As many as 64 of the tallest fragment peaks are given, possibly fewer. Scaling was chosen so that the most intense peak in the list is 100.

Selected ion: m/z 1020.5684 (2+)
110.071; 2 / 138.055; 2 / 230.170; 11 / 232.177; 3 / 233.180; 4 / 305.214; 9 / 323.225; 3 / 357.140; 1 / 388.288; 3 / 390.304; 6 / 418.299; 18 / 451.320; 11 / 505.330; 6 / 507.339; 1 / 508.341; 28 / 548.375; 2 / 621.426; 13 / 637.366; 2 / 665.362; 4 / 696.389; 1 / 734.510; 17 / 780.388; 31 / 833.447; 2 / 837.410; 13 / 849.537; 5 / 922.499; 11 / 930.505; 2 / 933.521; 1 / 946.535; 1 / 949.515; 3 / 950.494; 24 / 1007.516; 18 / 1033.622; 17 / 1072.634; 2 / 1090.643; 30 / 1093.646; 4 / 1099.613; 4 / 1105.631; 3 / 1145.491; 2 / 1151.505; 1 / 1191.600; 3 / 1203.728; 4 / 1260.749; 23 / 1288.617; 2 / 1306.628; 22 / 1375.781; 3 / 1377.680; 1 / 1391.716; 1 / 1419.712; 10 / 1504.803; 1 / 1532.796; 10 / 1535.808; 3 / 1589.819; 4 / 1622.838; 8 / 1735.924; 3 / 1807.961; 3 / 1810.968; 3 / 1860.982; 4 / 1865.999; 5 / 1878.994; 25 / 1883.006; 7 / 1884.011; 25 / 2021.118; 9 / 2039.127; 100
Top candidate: [+304.2071]-LSC[+57.0215]DGLGPSDLLGK[+304.2071], probability 0.99
Chemical formula: C76[13C]14H152N18[15N]4O28S | Error: +0.2 ppm | Protein match: cGMP-dependent 3',5'-cyclic phosphodiesterase (Pde2a, Q01062) | Residues: 108-121 | Order taken from the database: P8-S9
Interpreted peaks: tag ion = 305.21 | internal-GPSD = 357.14 | a1 = 390.30 | b1 = 418.30 | y1 = 451.32 | b2 = 505.33 | y2 = 508.34 | y3 = 621.43 | a3 = 637.37 | b3 = 665.36 | y4 = 734.51 | b4 = 780.39 | b5 = 837.41 | y5 = 849.54 | a6 = 922.50 | b6 = 950.49 | b7 = 1007.52 | y7 = 1033.62 | y8-H2O = 1072.63 | y8 = 1090.64 | b9 = 1191.60 | y9 = 1203.73 | y10 = 1260.75 | b10-H2O = 1288.62 | b10 = 1306.63 | y11 = 1375.78 | a11 = 1391.72 | b11 = 1419.71 | a12 = 1504.80 | b12 = 1532.80 | y12 = 1535.81 | b13 = 1589.82 | y13 = 1622.84

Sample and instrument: The sample originates from Rattus norvegicus. Proteins were digested with trypsin. Spectra were acquired on Q Exactive HF.